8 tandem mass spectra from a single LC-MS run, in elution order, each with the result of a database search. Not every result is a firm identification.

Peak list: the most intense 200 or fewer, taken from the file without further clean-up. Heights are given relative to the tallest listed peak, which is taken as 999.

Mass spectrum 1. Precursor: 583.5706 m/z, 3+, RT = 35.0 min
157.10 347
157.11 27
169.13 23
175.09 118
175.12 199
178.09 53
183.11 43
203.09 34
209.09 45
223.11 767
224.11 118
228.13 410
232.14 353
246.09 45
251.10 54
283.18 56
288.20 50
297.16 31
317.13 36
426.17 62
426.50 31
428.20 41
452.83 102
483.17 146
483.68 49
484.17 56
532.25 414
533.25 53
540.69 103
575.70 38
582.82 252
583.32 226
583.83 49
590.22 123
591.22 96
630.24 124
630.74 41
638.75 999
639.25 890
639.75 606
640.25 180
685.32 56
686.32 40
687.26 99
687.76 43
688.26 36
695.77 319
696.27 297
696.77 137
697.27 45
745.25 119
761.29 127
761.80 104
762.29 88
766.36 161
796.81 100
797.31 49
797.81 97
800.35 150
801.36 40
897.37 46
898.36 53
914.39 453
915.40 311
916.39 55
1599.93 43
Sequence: not identified
Precursor neutral mass: 1747.690 Da

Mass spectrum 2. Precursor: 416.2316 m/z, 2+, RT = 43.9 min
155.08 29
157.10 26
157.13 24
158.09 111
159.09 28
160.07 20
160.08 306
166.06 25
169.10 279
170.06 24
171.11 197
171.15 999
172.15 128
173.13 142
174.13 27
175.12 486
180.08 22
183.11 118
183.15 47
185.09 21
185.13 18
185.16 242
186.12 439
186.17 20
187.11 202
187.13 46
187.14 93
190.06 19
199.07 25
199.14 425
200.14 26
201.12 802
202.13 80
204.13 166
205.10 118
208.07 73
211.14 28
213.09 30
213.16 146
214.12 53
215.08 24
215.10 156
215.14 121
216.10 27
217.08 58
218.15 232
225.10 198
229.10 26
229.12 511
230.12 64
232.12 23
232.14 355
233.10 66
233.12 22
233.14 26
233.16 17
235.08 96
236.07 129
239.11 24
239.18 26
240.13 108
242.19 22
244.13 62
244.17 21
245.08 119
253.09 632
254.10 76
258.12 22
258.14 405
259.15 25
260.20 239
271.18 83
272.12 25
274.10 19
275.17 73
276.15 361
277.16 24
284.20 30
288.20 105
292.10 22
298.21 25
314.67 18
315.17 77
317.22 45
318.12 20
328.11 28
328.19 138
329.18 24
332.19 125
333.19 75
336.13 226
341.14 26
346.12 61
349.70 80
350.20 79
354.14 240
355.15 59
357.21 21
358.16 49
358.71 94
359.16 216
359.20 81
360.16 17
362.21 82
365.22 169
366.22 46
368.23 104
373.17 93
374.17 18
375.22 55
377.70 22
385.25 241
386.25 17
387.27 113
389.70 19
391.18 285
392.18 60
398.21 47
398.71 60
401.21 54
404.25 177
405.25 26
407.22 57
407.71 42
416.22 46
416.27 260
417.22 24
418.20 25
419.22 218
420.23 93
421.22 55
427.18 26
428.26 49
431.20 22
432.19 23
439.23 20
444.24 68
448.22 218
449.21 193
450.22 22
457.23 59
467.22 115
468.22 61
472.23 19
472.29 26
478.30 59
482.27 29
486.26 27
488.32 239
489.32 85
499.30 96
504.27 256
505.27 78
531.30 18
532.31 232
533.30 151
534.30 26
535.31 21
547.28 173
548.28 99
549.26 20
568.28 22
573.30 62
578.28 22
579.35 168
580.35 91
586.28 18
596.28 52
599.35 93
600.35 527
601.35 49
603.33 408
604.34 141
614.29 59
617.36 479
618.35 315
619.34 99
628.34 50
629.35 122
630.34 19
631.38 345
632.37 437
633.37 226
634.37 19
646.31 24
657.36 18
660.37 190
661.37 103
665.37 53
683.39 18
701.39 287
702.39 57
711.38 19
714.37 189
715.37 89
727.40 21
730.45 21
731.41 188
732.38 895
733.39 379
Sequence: VDETVIR (prob. 0.95)
Mods: none | Calculated monoisotopic mass: 830.4498 Da | Mass error: -1.4 ppm | Matched intensity: 15% | Precursor neutral mass: 830.449 Da | Order not fixed by the main ion series: none
Fragment ions: 158.09 y1-NH3, 175.12 y1, 187.11 a2, 215.10 b2, 271.18 y2-NH3, 288.20 y2, 387.27 y3, 407.71 precursor-NH3++, 427.18 b4-H2O, 488.32 y4, 489.32 y4 isotope, 599.35 y5-H2O, 617.36 y5, 714.37 y6-H2O, 732.38 y6, 733.39 y6 isotope
Probably mixed in: VVVLSGAGK, 2+, precursor 415.26. Ions: 199.14 b2, 204.13 y2, 275.17 y3, 298.21 b3, 332.19 y4, 419.22 y5, 532.31 y6, 631.38 y7, 730.45 y8

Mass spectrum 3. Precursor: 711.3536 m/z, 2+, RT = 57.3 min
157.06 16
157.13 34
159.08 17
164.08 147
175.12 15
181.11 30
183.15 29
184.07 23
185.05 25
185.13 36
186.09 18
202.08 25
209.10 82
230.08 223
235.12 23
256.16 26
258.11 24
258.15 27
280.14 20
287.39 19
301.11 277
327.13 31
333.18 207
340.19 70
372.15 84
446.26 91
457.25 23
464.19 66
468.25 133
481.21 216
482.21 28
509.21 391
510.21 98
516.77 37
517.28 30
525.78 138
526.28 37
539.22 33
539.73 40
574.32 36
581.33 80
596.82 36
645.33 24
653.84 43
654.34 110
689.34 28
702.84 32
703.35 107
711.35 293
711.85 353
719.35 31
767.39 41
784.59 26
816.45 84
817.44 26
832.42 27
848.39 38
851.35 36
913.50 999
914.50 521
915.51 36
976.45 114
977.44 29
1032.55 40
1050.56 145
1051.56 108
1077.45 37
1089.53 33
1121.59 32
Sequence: unidentified
Precursor neutral mass: 1420.693 Da

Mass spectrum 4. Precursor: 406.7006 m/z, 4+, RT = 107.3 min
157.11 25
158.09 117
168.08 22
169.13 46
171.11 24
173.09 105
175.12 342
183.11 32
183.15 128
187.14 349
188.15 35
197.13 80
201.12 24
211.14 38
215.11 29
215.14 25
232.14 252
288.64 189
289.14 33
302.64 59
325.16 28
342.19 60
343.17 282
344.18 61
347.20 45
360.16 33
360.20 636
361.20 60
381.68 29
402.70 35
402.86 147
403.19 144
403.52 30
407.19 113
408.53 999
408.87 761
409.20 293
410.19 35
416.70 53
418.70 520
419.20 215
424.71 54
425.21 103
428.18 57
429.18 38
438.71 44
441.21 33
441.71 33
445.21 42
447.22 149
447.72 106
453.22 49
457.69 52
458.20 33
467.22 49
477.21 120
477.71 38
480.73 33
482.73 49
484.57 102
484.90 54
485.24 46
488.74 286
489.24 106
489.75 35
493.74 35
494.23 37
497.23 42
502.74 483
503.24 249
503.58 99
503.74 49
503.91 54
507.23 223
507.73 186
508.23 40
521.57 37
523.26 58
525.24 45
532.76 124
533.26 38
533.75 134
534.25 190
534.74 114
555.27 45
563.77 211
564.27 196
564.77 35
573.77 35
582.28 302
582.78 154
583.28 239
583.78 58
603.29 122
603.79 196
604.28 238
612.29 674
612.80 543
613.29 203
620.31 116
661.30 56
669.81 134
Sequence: unknown
Precursor neutral mass: 1622.773 Da

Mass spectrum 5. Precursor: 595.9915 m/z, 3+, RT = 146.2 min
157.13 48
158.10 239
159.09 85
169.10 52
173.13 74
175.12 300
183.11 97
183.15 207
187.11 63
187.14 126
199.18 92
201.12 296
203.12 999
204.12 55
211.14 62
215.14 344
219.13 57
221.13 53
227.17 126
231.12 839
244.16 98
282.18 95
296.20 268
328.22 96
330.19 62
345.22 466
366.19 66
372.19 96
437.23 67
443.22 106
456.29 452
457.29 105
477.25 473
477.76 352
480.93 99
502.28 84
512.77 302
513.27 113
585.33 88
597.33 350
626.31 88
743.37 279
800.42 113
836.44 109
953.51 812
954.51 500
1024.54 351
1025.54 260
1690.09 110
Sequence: unidentified
Precursor neutral mass: 1784.953 Da

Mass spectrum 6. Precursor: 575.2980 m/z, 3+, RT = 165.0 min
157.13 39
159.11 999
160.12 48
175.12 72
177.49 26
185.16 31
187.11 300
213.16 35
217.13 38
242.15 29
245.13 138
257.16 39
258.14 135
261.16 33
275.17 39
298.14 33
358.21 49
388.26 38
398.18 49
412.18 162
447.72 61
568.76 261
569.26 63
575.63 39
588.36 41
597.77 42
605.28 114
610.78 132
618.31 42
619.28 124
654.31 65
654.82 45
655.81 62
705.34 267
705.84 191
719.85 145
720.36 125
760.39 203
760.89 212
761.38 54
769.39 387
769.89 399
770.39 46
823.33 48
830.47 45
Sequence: FGAGRESGFIYHRAR (prob. 0.50) or other (prob. 0.50)
Precursor neutral mass: 1722.872 Da
Fragment ions: 175.12 y1, 245.13 b5++, 618.31 y10++, 705.34 b7, 760.39 y13++, 760.89 y13++ isotope, 761.38 y13++ 2nd isotope

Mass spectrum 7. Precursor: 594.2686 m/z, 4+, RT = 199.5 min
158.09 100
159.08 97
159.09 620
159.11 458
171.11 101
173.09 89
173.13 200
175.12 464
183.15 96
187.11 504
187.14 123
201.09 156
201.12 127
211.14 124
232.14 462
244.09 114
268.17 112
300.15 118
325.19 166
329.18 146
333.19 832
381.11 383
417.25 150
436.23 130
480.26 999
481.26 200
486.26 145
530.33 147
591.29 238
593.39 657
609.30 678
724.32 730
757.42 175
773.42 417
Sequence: none found
Precursor neutral mass: 2373.045 Da

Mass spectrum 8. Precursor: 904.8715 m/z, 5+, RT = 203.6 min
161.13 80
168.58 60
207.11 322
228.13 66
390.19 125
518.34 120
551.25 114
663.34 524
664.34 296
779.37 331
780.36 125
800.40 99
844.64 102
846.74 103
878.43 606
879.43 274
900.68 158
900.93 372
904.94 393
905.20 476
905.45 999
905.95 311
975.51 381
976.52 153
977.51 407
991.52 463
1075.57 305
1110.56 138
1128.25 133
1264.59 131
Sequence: no reliable match
Precursor neutral mass: 4519.321 Da

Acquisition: Sample: Pseudomonas aeruginosa PAO1. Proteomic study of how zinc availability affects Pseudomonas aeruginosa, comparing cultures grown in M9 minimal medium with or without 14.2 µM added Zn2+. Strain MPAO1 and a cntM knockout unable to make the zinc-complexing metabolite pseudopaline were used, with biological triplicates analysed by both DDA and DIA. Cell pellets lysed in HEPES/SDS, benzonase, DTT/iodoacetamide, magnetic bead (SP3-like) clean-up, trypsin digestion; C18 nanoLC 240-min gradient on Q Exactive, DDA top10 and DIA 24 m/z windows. Conditions of this sample: material: cells; medium: M9 minimal medium; time: 16 h (mid-log phase). The sample was digested using trypsin. Mass spectrometer used: Q Exactive.